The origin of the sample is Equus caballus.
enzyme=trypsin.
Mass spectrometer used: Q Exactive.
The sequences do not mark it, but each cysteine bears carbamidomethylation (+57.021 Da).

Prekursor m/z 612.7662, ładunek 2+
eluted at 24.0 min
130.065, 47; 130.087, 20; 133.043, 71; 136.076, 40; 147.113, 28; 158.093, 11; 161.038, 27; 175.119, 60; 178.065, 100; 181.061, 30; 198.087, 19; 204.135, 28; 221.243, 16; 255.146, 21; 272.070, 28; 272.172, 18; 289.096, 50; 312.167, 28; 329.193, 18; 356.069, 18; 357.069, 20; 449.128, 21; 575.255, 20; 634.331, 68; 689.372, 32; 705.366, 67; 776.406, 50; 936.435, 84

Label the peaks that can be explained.
936.435 (y9), 133.043 (a1), 634.331 (y6), 705.366 (y7), 175.119 (y1), 289.096 (b2), 776.406 (y8), 312.167 (y3-NH3), 272.070 (b2-NH3), 449.128 (b3), 255.146 (y2-NH3), 272.172 (y2), 329.193 (y3), 158.093 (y1-NH3)

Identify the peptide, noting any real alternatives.
CQCAAGFTGPR
P(correct): 99%
Other possibilities: none in contention

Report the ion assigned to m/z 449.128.
You are looking at b3 at m/z 449.128, which corresponds to the first 3 residues (CQC), charge 1+.

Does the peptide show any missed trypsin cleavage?
No site was missed.

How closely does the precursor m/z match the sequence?
The calculated m/z is 612.7661, so the error is +0.2 ppm.